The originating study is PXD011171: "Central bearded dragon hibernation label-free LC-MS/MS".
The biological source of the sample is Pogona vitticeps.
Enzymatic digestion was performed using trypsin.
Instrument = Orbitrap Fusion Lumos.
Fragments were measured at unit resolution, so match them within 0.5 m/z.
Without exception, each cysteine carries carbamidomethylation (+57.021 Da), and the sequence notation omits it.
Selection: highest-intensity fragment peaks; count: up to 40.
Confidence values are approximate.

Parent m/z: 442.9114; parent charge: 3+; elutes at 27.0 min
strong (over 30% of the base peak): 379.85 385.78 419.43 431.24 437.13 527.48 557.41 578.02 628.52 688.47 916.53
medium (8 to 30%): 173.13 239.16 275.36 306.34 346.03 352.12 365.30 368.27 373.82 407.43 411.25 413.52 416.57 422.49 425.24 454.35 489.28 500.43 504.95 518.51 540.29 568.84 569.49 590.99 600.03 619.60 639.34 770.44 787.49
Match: ATTHEVMGPKKK [near certain, 99%]
PTMs: none
Precursor mass error: -0.1 ppm
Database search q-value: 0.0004
Measured neutral mass: 1325.712 Da
Annotation:
ion	m/z
b2	173.13
y2	275.36
y8^3+	306.34
b7^2+ or y10^3+	385.78
b4	411.25
y11^3+	419.43
p-H2O^3+	437.13
y4	500.43
y9-H2O^2+ or b10-NH3^2+	518.51
y9^2+	527.48
b5	540.29
y5	557.41
y10-H2O^2+	568.84
y10^2+	578.02
b11^2+	590.99
y11^2+	628.52
b6	639.34
y6	688.47
b7	770.44
y7	787.49
y8	916.53